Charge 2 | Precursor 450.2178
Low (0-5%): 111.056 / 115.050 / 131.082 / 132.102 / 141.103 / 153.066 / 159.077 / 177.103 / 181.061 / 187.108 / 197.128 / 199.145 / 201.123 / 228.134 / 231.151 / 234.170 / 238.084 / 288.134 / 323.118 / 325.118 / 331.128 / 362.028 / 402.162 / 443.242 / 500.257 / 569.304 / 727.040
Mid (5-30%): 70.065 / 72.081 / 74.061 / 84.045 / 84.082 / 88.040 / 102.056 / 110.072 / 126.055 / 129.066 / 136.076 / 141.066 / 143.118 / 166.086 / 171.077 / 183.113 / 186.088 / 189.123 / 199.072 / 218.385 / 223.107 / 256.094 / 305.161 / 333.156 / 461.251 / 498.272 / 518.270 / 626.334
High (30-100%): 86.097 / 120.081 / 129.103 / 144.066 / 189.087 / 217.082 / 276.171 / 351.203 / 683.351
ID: DTGGAFKGF
Confidence: 0.99
Modifications: none | Formula: C41H58N10O13 | Precursor mass error: +2.8 ppm | From protein: Nuclear pore complex protein Nup50 (NUP50, Q9UKX7) | Location: 53-61 | Residues whose order the peaks leave open: D1-T2
Peak annotations: 74.061 -> Imm-T, 84.082 -> Imm-K-NH3, 88.040 -> a1, 115.050 -> internal GG, 120.081 -> Imm-F, 129.066 -> internal GA, 131.082 -> internal TG-CO, 141.066 -> internal TG-H2O, 159.077 -> internal TG, 166.086 -> y1, 186.088 -> internal GGA, 189.087 -> a2, 199.072 -> b2-H2O, 217.082 -> b2, 223.107 -> y2, 256.094 -> b3-H2O, 276.171 -> internal FK, 331.128 -> b4, 333.156 -> internal GGAF, 351.203 -> y3, 402.162 -> b5, 498.272 -> y4, 569.304 -> y5, 626.334 -> y6, 683.351 -> y7

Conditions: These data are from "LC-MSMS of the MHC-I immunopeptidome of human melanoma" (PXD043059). This one is from Homo sapiens. The sample: extract: MHC class I immunoprecipitated peptides. Digestion enzyme: none used. Which instrument? orbitrap.